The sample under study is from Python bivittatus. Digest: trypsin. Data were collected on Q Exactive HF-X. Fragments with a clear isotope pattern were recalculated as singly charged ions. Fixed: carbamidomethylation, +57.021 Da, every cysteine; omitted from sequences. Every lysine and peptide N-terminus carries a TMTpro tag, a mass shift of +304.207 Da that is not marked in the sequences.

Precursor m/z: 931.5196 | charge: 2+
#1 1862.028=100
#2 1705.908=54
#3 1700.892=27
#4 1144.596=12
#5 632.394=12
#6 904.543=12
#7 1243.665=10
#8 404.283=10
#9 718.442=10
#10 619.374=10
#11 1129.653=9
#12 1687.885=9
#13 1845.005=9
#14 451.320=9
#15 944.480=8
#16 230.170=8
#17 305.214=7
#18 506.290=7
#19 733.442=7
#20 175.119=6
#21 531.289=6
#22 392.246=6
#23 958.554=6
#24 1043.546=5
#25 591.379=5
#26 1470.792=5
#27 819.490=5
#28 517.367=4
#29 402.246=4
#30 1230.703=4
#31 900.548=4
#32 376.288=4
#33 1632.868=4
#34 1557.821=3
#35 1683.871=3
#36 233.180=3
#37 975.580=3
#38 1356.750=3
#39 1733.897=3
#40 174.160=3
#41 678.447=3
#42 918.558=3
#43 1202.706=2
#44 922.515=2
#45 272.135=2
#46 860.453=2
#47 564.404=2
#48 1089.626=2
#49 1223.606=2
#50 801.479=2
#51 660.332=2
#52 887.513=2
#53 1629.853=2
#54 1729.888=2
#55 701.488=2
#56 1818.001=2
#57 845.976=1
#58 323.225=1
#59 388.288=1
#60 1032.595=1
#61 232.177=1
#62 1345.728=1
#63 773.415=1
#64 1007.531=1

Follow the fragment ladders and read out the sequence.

The precursor at m/z 931.5196, charge 2+, has a neutral mass of 1861.025 Da.

y series, read from the C-terminus, beginning at water plus a proton (19.018):
y1 175.119: +156.101 = R
y3 402.246: +227.127 = a gap that may be A + R, or L/I + N, or Q + V (this step gives no order)
y4 531.289: +129.043 = E
y5 660.332: +129.043 = E
y6 773.415: +113.083 = L/I
y8 944.480: +171.065 = a gap that may be G + N (this step gives no order)
y9 1043.546: +99.066 = V
y10 1144.596: +101.050 = T
y11 1243.665: +99.069 = V
y12 1356.750: +113.085 = L/I
y13 1470.792: +114.042 = N
End of the y ladder to MH+: 391.24 = S with the terminal +304.21

The b ladder begins at 1.007 (a proton) and is read from the N-terminus:
b1 392.246: +391.239 = S with the terminal +304.21
b2 506.290: +114.044 = N
b3 619.374: +113.084 = L/I
b4 718.442: +99.068 = V
b5 819.490: +101.048 = T
b6 918.558: +99.068 = V
b7 975.580: +57.022 = G
b8 1089.626: +114.046 = N
b9 1202.706: +113.080 = L/I

These singly charged ions give only part of the sequence: SNLVTVGNLEE[gap 227.127]R. Mass does not tell L from I, so L stands for either.

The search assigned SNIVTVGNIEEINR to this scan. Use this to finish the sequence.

- IN: calculated 227.127, observed 227.127
Whole peptide: calculated 1861.023 Da, measured 1861.025.

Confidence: 0.99
Annotated peaks: 1862.028: prec | 1144.596: y10 | 1243.665: y11 | 718.442: b4 | 619.374: b3 | 944.480: y8 | 305.214: cleaved tag | 506.290: b2 | 175.119: y1 | 531.289: y4 | 392.246: b1 | 958.554: b7-NH3 | 1043.546: y9 | 591.379: a3 | 1470.792: y13 | 819.490: b5 | 402.246: y3 | 900.548: b6-H2O | 975.580: b7 | 1356.750: y12 | 918.558: b6 | 1202.706: b9 | 922.515: prec-H2O^2+ | 272.135: y2-NH3 | 1089.626: b8 | 801.479: b5-H2O | 660.332: y5 | 773.415: y6